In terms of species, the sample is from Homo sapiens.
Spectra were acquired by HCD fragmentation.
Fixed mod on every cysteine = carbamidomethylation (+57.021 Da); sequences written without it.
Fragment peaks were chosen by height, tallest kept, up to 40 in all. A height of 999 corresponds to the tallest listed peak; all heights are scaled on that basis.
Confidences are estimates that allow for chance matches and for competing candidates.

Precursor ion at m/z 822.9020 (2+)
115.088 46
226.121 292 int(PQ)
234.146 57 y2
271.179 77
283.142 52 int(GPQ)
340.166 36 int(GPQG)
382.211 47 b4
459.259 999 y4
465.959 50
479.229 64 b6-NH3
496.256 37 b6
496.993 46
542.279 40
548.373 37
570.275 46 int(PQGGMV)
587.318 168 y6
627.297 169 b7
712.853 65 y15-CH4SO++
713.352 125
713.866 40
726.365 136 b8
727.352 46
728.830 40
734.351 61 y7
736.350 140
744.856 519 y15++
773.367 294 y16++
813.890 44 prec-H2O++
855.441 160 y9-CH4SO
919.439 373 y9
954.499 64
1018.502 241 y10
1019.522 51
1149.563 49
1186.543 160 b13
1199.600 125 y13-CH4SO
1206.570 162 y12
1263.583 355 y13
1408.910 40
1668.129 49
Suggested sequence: VGPQGGMVGQM[Oxidation]GAPQSK (0.99)
Theoretical neutral mass: 1643.7760 Da | Bonds covered: 11 of 16 | Protein match: Stromal membrane-associated protein 1 (SMAP1, Q8IYB5) | Residues: 392-408 | Organism: Homo sapiens | Order taken from the database: P3-Q4, G9-Q10, G12-A13, P14-Q15, S16-K17